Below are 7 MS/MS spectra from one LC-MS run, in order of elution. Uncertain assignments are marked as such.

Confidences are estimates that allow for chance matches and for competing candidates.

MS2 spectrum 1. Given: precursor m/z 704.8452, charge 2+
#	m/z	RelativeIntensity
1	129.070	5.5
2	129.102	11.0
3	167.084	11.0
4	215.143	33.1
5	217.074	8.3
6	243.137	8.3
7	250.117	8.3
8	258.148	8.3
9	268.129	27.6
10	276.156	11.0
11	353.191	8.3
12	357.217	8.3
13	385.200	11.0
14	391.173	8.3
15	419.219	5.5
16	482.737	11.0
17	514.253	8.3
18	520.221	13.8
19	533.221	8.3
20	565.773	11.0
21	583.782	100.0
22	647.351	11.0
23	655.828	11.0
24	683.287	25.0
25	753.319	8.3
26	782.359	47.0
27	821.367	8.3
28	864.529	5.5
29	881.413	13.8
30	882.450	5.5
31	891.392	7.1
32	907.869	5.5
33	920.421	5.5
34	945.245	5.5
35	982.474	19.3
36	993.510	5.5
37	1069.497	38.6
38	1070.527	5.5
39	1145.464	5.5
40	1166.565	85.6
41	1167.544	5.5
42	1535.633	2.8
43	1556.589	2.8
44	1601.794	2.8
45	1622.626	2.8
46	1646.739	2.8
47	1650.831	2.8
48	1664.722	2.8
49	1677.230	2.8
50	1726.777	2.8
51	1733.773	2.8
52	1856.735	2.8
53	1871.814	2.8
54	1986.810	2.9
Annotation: y2 at 276.16, y4 at 520.22, y5 at 683.29, y6 at 782.36, y8 at 982.47, y9 at 1069.50, y10 at 1166.57, y10++ at 583.78, b2 at 243.14, b5 at 514.25, y1-H2O at 129.10, y2-H2O at 258.15, y8-H2O++ at 482.74, a2 at 215.14
Proposed peptide: EIPSSIVYEDEK
Confidence in the match: moderate
Not ruled out: EIPSTVVYEDEK (very weak)
Another sequence also explains some of the peaks.

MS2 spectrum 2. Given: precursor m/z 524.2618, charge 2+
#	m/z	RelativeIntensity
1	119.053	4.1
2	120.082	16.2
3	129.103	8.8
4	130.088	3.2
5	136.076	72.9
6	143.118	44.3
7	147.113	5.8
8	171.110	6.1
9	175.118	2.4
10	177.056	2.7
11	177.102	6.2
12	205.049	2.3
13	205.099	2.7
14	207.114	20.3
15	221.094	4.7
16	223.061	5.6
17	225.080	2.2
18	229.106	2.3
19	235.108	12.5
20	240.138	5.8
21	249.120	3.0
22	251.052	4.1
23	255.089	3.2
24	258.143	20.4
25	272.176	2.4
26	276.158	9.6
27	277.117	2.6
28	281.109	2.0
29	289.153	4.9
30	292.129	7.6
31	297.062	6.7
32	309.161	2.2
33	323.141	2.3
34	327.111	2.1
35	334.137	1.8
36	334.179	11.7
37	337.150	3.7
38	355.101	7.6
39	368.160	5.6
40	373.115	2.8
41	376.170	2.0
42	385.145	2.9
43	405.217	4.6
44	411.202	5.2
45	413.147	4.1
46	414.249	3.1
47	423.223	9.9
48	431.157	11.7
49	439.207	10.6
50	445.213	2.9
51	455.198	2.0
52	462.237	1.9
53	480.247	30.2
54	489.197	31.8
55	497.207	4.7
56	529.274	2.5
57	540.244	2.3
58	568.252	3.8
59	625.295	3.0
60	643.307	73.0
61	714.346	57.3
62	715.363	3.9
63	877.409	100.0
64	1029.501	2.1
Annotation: y1 at 147.11, y2 at 276.16, y3 at 423.22, y4 at 480.25, y5 at 643.31, y6 at 714.35, y7 at 877.41, y7++ at 439.21, b2 at 171.11, b3 at 334.18, b4 at 405.22, b6 at 625.30, y1-H2O at 129.10, y1-NH3 at 130.09, y2-H2O at 258.14, y4-H2O at 462.24, a2 at 143.12, internal GF-CO at 177.10, internal GF at 205.10, internal YA-CO at 207.11, internal YG at 221.09, internal YA at 235.11, internal FE at 277.12, internal AYG at 292.13, internal YGF at 368.16, internal YGFE at 497.21, imm F at 120.08, imm Y at 136.08
Proposed peptide: GIYAYGFEK
Confidence in the match: very strong
Not ruled out: none found
Matched intensity: 78%

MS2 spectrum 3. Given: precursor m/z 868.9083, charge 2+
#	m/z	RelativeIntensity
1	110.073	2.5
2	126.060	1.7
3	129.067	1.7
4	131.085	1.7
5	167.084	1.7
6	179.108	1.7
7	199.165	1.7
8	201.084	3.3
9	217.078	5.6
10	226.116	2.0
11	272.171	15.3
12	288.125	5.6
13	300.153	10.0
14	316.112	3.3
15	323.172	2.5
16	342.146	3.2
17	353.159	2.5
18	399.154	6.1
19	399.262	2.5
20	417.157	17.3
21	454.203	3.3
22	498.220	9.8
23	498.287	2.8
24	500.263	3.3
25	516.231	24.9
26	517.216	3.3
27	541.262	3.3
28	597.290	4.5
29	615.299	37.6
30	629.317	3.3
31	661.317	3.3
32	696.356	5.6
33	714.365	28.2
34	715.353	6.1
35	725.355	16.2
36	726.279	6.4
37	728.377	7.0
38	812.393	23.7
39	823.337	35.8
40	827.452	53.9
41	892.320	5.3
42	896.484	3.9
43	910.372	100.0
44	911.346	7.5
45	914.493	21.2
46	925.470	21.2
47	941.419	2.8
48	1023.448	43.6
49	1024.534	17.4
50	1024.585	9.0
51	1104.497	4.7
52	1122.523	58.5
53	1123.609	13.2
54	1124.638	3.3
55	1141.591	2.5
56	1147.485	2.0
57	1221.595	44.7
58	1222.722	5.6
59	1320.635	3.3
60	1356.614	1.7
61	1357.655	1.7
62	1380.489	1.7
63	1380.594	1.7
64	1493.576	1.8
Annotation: y2 at 272.17, y6 at 726.28, y7 at 823.34, y8 at 910.37, y9 at 1023.45, y10 at 1122.52, y11 at 1221.60, y12 at 1320.64, y13++ at 725.36, b2 at 217.08, b4 at 417.16, b5 at 516.23, b6 at 615.30, b7 at 714.37, b8 at 827.45, b9 at 914.49, y8-H3PO4 at 812.39, y9-H3PO4 at 925.47, y10-H3PO4 at 1024.53, y10-H2O at 1104.50, y11-H3PO4 at 1123.61, b4-H2O at 399.15, b5-H2O at 498.22, b6-H2O at 597.29, b7-H2O at 696.36, b9-H2O at 896.48, internal AEV at 300.15, internal DAE at 316.11, internal VVIS at 399.26
Proposed peptide: TDAEVVVISPSEAS[Phospho]PR
Confidence in the match: strong
Not ruled out: TDAEVVVISPS[Phospho]EASPR (very weak)
The site of the modification is ambiguous.
Matched intensity: 85%

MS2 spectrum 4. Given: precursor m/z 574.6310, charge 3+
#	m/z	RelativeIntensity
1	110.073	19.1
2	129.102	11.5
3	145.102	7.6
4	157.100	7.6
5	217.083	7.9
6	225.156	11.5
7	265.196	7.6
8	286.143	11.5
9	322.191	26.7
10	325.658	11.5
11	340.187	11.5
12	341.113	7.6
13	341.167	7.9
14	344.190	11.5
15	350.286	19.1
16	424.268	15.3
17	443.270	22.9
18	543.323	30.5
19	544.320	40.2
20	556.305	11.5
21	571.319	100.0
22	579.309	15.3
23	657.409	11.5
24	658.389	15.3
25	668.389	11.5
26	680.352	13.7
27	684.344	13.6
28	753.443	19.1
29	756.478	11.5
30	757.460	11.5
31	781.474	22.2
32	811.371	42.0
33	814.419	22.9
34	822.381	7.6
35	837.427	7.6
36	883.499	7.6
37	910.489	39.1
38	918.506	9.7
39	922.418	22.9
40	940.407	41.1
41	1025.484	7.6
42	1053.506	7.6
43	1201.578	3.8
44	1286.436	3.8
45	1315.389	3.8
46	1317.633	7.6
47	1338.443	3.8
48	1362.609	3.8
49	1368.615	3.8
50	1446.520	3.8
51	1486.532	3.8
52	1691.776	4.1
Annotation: y2 at 322.19, y6 at 811.37, y7 at 940.41, y8 at 1053.51, b5 at 571.32, b8 at 910.49, y7-H2O at 922.42, b4-H2O at 424.27, a5 at 543.32, internal EPI at 340.19
Proposed peptide: RVVSEPIEMTQEFR isolated at M+1
Confidence in the match: moderate
Not ruled out: none found

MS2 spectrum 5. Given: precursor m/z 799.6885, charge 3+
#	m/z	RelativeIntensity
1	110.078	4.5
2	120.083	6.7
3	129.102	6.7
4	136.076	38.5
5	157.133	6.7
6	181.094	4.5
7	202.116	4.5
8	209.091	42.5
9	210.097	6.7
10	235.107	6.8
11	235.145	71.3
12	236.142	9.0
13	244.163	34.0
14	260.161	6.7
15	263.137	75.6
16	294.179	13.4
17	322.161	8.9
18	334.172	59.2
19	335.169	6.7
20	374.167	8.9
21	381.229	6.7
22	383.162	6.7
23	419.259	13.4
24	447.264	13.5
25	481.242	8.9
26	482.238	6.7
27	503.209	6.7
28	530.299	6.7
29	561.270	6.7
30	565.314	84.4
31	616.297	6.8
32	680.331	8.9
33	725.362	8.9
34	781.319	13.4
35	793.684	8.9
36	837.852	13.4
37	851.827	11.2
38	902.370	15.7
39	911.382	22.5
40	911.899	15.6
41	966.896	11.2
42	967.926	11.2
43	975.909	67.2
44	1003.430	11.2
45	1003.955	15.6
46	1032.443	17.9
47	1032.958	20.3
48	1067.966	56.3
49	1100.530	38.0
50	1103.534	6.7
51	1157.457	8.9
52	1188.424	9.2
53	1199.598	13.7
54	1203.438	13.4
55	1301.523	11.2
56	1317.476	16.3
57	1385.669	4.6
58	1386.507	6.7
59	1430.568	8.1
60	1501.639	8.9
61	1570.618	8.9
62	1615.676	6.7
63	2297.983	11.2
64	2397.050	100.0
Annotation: y2 at 244.16, y3 at 381.23, y5 at 565.31, y6 at 680.33, y8 at 1203.44, y9 at 1317.48, y10 at 1430.57, y12 at 1615.68, y13++ at 851.83, y14++ at 902.37, y15++ at 975.91, y16++ at 1032.44, y17++ at 1067.97, y18 at 2297.98, b2 at 263.14, b3 at 334.17, b4 at 447.26, y1-H2O at 129.10, y15-H2O++ at 966.90, a2 at 235.15, prec-H2O+++ at 793.68, prec at 2397.05, internal YA at 235.11, internal TSNA at 374.17, imm F at 120.08, imm Y at 136.08
Proposed peptide: VYAIFTSNAINC[Glutathione]DDPSHPK
Confidence in the match: strong
Not ruled out: none found
Matched intensity: 64%

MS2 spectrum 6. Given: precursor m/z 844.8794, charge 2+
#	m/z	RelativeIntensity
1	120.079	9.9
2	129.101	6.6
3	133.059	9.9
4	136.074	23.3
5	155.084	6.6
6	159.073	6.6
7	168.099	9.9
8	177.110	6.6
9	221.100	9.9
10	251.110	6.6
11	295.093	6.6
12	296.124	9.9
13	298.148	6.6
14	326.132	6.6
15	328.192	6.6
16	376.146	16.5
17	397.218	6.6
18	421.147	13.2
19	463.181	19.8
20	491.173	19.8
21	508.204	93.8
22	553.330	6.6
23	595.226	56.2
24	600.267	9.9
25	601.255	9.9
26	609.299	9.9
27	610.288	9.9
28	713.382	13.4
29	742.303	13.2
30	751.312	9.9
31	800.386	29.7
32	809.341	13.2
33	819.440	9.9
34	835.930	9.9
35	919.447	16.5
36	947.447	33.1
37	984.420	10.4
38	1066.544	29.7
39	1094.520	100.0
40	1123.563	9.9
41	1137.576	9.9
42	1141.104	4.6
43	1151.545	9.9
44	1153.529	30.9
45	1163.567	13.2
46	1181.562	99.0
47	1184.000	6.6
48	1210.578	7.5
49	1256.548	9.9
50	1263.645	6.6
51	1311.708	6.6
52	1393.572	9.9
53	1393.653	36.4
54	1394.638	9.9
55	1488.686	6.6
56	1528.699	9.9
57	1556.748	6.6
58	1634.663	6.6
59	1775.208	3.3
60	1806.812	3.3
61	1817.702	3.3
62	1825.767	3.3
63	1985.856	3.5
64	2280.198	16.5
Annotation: y1 at 133.06, y2 at 296.12, y4 at 508.20, y5 at 595.23, y6 at 742.30, b5 at 600.27, b7 at 800.39, b8 at 947.45, b9 at 1094.52, b10 at 1181.56, b12 at 1393.65, y4-NH3 at 491.17, b10-H2O at 1163.57, internal PDY at 376.15, internal SPDY at 463.18, imm F at 120.08, imm Y at 136.07
Proposed peptide: VNDRDISFFSPDYN
Confidence in the match: very strong
Not ruled out: none found
Matched intensity: 58%

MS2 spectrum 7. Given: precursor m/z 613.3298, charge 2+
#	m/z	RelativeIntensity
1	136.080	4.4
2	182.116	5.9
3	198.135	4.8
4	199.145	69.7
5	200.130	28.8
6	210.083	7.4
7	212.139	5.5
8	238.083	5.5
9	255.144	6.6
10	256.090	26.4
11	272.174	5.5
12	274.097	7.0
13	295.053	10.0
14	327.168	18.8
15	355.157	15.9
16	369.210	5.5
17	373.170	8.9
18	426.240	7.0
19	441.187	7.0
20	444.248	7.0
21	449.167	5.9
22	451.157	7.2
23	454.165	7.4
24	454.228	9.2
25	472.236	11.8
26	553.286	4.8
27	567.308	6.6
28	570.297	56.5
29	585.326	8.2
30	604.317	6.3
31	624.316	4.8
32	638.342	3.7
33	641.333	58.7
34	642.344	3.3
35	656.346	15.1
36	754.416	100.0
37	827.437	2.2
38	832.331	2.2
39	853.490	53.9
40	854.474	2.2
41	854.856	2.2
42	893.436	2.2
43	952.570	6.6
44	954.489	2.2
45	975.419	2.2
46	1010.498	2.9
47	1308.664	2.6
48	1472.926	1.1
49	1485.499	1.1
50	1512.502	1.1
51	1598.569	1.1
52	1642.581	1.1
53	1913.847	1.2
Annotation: y2 at 272.17, y5 at 570.30, y6 at 641.33, y7 at 754.42, y8 at 853.49, y9 at 952.57, b4 at 373.17, b5 at 472.24, b6 at 585.33, b10 at 954.49, y2-NH3 at 255.14, y6-NH3 at 624.32, b3-H2O at 256.09, b4-H2O at 355.16, b5-H2O at 454.23, b6-H2O at 567.31, b7-H2O at 638.34, a5 at 444.25, prec-H2O++ at 604.32, internal VV at 199.15, internal LAPS at 369.21
Proposed peptide: N[Deamidated]GTVVLAPSNPR
Confidence in the match: very strong
Not ruled out: none found
Matched intensity: 72%

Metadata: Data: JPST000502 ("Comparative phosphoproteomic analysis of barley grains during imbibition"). Experimental condition: organism: Hordeum vulgare; strain: Golden Promise; material: embryo; extract: phosphopeptide enrichment (HAMMOC, titania). Cleaved with trypsin. Analysis was carried out on TripleTOF 5600.